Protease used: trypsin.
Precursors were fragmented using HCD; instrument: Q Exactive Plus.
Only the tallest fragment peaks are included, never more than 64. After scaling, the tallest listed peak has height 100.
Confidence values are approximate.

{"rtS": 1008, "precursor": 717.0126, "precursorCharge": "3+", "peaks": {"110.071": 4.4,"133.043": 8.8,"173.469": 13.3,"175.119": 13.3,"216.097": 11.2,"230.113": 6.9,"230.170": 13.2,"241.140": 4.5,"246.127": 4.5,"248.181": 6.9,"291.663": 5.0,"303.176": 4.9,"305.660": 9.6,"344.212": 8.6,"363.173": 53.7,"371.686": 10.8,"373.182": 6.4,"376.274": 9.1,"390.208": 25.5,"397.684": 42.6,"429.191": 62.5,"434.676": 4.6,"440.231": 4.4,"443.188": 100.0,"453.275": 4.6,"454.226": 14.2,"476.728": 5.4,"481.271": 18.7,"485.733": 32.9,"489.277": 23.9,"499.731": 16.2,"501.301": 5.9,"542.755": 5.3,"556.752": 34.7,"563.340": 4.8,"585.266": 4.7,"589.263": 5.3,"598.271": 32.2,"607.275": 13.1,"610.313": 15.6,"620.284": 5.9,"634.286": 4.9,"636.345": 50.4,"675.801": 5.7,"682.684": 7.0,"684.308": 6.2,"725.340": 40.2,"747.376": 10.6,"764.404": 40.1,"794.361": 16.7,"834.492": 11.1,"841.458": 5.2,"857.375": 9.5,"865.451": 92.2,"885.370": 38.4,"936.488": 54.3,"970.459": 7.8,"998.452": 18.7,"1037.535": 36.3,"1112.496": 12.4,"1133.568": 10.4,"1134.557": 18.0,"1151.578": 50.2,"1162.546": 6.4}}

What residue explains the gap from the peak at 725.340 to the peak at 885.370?
Between the peaks lies a gap of 160.030, matching cysteine (C) with carbamidomethylation, for which the residue mass is 160.031.

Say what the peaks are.
110.071 = Imm-H, 133.043 = Imm-C(cam), 175.119 = y1, 216.097 = internal NT, 230.113 = internal TQ, 230.170 = whole tag, 241.140 = b2^2, 303.176 = y2, 305.660 = b3^2, 344.212 = b1, 363.173 = b4^2, 373.182 = y3-NH3, 390.208 = y3, 434.676 = b5-NH3^2, 443.188 = b5^2, 453.275 = a2, 481.271 = b2, 489.277 = y4, 499.731 = b6^2, 556.752 = b7^2, 598.271 = b8-H2O^2, 607.275 = b8^2, 610.313 = b3, 634.286 = b9-NH3^2, 636.345 = y5, 684.308 = b10-H2O^2, 725.340 = b4, 747.376 = y6-NH3, 764.404 = y6, 857.375 = a5, 865.451 = y7, 885.370 = b5, 936.488 = y8, 970.459 = a6, 998.452 = b6, 1037.535 = y9, 1112.496 = b7, 1133.568 = y10-H2O, 1134.557 = y10-NH3, 1151.578 = y10

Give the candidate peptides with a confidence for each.
[TMT6plex]-NHEDC[Carbamidomethyl]INTATQFVSQR
Confidence: high, 99%